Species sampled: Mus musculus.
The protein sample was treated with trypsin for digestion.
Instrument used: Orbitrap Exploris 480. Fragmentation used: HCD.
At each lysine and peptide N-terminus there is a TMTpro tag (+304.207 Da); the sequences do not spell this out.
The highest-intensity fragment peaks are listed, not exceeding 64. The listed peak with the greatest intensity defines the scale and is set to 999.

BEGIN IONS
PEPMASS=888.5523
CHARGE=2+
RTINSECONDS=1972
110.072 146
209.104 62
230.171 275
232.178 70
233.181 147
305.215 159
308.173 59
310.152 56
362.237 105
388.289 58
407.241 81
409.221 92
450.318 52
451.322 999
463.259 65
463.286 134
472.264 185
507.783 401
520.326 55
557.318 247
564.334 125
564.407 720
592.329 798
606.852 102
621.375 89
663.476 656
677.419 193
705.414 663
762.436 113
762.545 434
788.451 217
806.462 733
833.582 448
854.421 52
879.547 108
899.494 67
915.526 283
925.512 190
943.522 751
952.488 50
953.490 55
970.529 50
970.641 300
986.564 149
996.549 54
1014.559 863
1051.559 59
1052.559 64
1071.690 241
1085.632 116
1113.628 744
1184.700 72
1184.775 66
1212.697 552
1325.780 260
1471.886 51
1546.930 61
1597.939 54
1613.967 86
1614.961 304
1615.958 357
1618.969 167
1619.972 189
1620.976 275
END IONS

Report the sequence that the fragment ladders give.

The precursor sits at m/z 888.5523 with charge 2+, so the neutral mass is 1775.090 Da.

The y ions, taken from the C-terminus, build up from water plus a proton (19.018):
y1 451.322: +432.304 = K(+304.21)
y2 564.407: +113.085 = L/I
y3 663.476: +99.069 = V
y4 762.545: +99.069 = V
y5 833.582: +71.037 = A
y6 970.641: +137.059 = H
y7 1071.690: +101.049 = T
y8 1184.775: +113.085 = L/I
From the last y ion up to MH+: 591.32 = possibly T + W, after taking off the terminal +304.21

For the b series, read from the N-terminus and start from a proton (1.007):
b1 362.237: +361.230 = G with the terminal +304.21
b2 463.286: +101.049 = T
b3 592.329: +129.043 = E
b4 705.414: +113.085 = L/I
b5 806.462: +101.048 = T
b6 943.522: +137.060 = H
b7 1014.559: +71.037 = A
b8 1113.628: +99.069 = V
b9 1212.697: +99.069 = V
b10 1325.780: +113.083 = L/I
What is left from the last b ion to MH+ less water: 432.31 = K(+304.21)

The assignment is GTEITHAVVIK, and calculation gives its mass as 1775.080 Da. The steps do not tell L from I, so the letters chosen there are not shown by the ladders.

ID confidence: 0.99
Annotation:
451.322: y1+
1014.559: b7+
592.329: b3+
943.522: b6+
1113.628: b8+
806.462: b5+
564.407: y2+
705.414: b4+
663.476: y3+
1212.697: b9+
833.582: y5+
762.545: y4+
507.783: b7++
970.641: y6+
915.526: a6+
1325.780: b10+
557.318: b8++
1071.690: y7+
788.451: b5-H2O+
677.419: a4+
925.512: b6-H2O+
472.264: b6++
305.215: intact tag
986.564: a7+
110.072: H immonium
463.286: b2+
564.334: a3+
1085.632: a8+
879.547: p-H2O++
362.237: b1+
606.852: b9++
409.221: THAV internal
407.241: HAVV internal
1184.700: a9+
1184.775: y8+
463.259: b6-H2O++
209.104: HA internal
308.173: HAV internal
310.152: THA internal
996.549: b7-H2O+